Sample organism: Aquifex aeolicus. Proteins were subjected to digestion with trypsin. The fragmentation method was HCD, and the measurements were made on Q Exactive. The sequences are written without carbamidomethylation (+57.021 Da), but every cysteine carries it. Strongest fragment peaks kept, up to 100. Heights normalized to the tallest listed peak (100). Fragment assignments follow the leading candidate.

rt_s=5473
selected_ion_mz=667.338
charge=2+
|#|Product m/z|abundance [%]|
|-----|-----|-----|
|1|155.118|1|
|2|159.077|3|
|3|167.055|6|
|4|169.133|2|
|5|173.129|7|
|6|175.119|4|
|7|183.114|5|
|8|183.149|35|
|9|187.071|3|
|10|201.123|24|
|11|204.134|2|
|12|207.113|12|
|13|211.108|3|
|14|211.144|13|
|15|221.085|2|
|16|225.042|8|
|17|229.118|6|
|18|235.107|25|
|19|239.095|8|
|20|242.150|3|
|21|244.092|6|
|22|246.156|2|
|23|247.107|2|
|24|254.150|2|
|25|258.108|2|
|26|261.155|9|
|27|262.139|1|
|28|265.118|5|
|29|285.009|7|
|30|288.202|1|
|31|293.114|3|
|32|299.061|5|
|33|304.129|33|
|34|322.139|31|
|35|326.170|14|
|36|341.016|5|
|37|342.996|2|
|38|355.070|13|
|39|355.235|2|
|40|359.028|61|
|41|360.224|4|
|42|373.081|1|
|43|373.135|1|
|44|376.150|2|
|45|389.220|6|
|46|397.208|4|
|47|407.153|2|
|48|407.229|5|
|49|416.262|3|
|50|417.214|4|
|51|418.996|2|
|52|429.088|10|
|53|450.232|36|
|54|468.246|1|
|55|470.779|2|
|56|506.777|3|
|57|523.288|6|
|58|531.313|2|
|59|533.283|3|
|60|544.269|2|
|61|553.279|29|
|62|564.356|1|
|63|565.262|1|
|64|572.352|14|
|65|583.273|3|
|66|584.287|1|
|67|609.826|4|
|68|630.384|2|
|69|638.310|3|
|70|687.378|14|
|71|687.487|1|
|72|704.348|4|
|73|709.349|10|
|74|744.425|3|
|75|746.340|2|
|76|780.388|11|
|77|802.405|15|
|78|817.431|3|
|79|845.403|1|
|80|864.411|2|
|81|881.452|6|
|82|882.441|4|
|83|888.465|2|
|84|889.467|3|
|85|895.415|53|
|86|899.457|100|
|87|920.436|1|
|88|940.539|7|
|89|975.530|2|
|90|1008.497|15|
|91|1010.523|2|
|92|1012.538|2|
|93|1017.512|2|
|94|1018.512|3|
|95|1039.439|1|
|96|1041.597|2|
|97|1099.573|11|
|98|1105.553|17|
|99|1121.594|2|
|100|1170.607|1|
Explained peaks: y9 (895.42), y11^2+ (553.28), a2 (201.12), y11 (1105.55), y10 (1008.50), b3 (326.17), y8 (780.39), y7 (709.35), y3 (261.16), y5 (523.29), b2 (229.12), y4 (360.22), int. PIDA (397.21), y6 (638.31), int. PIDAAD (583.27), b2-H2O (211.11), int. DAA (258.11), y11-H2O^2+ (544.27), y2 (204.13), int. DAAD (373.14), int. PIDAA (468.25)
Top hit: EVPIDAADYVGGK
Match confidence: 0.99
Modified residues: none
Monoisotopic mass: 1332.6561 Da
Share of listed intensity explained: 26%
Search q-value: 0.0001
From protein: OsmC family peroxiredoxin (aq_1515, O67481)
Protein positions: 22-34
Order not fixed by the main ion series: E1-V2, G12-K13